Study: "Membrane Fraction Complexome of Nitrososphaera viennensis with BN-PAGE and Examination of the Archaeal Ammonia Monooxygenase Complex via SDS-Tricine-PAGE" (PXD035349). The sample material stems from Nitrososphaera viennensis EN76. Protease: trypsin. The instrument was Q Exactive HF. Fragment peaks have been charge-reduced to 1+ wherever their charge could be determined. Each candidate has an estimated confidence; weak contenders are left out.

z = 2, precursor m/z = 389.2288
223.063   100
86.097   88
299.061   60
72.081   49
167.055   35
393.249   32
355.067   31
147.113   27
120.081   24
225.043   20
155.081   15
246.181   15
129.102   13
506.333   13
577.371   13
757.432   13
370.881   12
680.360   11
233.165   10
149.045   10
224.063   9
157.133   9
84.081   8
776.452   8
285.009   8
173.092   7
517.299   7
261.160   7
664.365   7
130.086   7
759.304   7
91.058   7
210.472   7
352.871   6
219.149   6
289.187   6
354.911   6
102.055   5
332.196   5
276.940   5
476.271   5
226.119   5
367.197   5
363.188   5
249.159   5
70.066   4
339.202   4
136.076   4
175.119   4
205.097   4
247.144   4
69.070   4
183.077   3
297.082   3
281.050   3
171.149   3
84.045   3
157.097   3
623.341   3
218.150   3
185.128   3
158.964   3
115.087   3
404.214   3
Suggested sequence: IFLDAAK (strong)
Modified residues: none; Explained intensity: 26%; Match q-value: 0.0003; Protein match: Putative FAD-dependent, fixCX-like electron-transfer flavoprotein (fixC, A0A060HIH7); Organism: Nitrososphaera viennensis; Measured neutral mass: 776.443 Da
Identified fragments:
ion	m/z
immonium K-NH3	84.081
immonium L/I	86.097
immonium F	120.081
y1-H2O	129.102
y1-NH3	130.086
y1	147.113
y2	218.150
a2	233.165
b2	261.160
y3	289.187
y4	404.214
y5	517.299
y6	664.365